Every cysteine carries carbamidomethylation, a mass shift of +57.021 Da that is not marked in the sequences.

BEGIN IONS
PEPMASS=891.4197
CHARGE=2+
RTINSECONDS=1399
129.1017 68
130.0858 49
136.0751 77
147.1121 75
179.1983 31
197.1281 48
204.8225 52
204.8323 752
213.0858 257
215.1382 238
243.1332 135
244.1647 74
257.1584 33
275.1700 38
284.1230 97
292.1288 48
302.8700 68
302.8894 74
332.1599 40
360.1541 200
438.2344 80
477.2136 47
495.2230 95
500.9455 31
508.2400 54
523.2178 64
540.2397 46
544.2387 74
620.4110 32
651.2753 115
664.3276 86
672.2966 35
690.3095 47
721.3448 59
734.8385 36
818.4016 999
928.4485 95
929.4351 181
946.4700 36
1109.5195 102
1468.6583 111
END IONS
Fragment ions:
- 147.1121: y1
- 275.1700: y2
- 438.2344: y3
- 664.3276: y5
- 721.3448: y6
- 818.4016: y7
- 1109.5195: y9
- 1468.6583: y12
- 734.8385: y12^2
- 243.1332: b2
- 129.1017: y1-H2O
- 130.0858: y1-NH3
- 257.1584: y2-H2O
- 928.4485: y8-H2O
- 929.4351: y8-NH3
- 508.2400: b5-H2O
- 215.1382: a2
- 213.0858: internal PD
- 284.1230: internal APD
- 292.1288: internal YQ
- 360.1541: internal PDF
- 523.2178: internal PDFY
- 544.2387: internal PGPEY
- 651.2753: internal PDFYQ
- 672.2966: internal PGPEYQ
- 136.0751: immonium Y
Putative peptide: ELAPDFYQPGPEYQK
Confidence: 99%
Molecular formula: C83H116N18O26 | Monoisotopic mass: 1780.8308 Da | Error: -3.3 ppm | Cleavages seen: 9 of 14 | Protein: Junctophilin-2 (Jph2, Q9ET78) | Neutral mass: 1780.825 Da | Residues whose order the peaks leave open: E1-L2, P4-F6, Y7-Q8, P11-E12

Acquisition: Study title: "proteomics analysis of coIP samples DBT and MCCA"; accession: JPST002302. Sample origin: Mus musculus. The sample: genotype: wild type; treatment: anti-DBT antibody pull-down. The protease used was trypsin. Acquisition details: instrument Q Exactive, fragmentation HCD.